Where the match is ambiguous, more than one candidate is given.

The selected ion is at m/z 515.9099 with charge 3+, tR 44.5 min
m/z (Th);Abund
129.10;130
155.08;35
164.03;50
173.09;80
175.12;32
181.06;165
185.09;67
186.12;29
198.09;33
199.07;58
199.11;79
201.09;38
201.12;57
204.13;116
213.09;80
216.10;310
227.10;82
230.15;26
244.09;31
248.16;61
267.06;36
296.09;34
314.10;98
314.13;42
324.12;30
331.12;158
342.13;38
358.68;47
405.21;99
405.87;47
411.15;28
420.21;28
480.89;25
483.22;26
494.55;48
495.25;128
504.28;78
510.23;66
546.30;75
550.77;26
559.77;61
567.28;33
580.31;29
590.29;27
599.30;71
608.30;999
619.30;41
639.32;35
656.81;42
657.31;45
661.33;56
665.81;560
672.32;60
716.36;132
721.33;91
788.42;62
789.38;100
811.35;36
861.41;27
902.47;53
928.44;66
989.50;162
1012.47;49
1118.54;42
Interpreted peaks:
204.13 → y2
546.30 → y5
661.33 → y6
789.38 → y7
902.47 → y8
989.50 → y9
495.25 → y9²⁺
1118.54 → y10
559.77 → y10²⁺
608.30 → y11²⁺
405.87 → y11³⁺
665.81 → y12²⁺
216.10 → b2
331.12 → b3
129.10 → y1-H2O
186.12 → y2-H2O
550.77 → y10-H2O²⁺
599.30 → y11-H2O²⁺
656.81 → y12-H2O²⁺
657.31 → y12-NH3²⁺
721.33 → y13-NH3²⁺
198.09 → b2-H2O
199.07 → b2-NH3
314.10 → b3-NH3
411.15 → b4-NH3
510.23 → parent-NH3³⁺
185.09 → internal-DP-CO
199.11 → internal-PE-CO
201.12 → internal-SL
213.09 → internal-DP
227.10 → internal-PE
244.09 → internal-QD
314.13 → internal-PES
324.12 → internal-DPE-H2O
342.13 → internal-DPE
Possible peptides:
- SQDPESLQDRGEGK | 99%
Modified residues: none | Formula: C61H100N20O27 | Precursor error: +0.8 ppm | Matched intensity: 73% | Cleavages seen: 9 of 13 | Specificity: one end was not made by the enzyme | Residues whose order the peaks leave open: S1-Q2, R10-E12, G13-K14

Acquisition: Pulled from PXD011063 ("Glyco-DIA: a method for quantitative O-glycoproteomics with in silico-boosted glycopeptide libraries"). Material from Homo sapiens was analysed. Sample conditions: material: serum; depletion: top 12 abundant proteins depleted; extract: Jacalin lectin enrichment (T/Tn glycopeptides), high-pH fractionated. Proteolytic enzyme: trypsin. Which instrument and fragmentation? Orbitrap Fusion and HCD.